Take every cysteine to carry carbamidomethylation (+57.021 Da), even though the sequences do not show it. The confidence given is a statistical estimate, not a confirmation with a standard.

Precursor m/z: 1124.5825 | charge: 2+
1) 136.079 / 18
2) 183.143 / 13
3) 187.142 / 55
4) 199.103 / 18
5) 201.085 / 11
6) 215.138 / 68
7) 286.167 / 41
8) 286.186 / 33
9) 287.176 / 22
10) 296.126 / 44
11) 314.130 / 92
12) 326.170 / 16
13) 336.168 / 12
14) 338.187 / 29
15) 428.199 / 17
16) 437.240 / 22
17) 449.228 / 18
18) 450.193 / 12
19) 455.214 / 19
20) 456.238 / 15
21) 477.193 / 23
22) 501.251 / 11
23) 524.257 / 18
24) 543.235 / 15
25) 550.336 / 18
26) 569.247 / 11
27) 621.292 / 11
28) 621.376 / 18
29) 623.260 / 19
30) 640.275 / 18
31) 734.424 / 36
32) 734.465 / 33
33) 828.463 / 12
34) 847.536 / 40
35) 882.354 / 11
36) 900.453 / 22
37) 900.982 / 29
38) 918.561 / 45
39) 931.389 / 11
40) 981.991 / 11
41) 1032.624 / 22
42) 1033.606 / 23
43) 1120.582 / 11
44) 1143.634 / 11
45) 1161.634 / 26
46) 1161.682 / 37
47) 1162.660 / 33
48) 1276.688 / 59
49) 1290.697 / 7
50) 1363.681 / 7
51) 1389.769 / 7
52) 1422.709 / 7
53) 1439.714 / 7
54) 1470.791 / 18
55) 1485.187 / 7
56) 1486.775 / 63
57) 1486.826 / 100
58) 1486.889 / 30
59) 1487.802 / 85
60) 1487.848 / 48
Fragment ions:
  338.187 y2+ +YR
  550.336 y4+ +LV
  621.376 y5+ +A
  734.465 y6+ +I
  847.536 y7+ +I
  918.561 y8+ +A
  1032.624 y9+ +N
  1161.682 y10+ +E
  1276.688 y11+ +D
  1389.769 y12+ +L
  1486.826 y13+ +P
  215.138 b2+ +TL
  1143.634 y10-H2O+
  187.142 a2+
  326.170 int DPL
  455.214 int PLDE
  136.079 immonium Y
Interpretation: TLAYPTDPLDENAIIALVYR, confident
Mods: none
Formula: C103H162N24O32
Calculated mass: 2247.1787 Da
Backbone bonds with an ion: 12 of 19
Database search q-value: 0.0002
Neutral mass: 2247.150 Da

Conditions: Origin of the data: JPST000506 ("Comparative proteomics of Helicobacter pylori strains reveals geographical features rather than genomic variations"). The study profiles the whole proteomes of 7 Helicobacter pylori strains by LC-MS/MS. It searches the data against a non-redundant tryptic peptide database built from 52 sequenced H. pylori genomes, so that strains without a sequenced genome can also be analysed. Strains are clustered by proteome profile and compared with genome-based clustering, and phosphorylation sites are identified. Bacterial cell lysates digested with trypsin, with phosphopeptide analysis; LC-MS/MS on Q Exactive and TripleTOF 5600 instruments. The sample: organism: Helicobacter pylori. Proteins were cut into peptides with trypsin.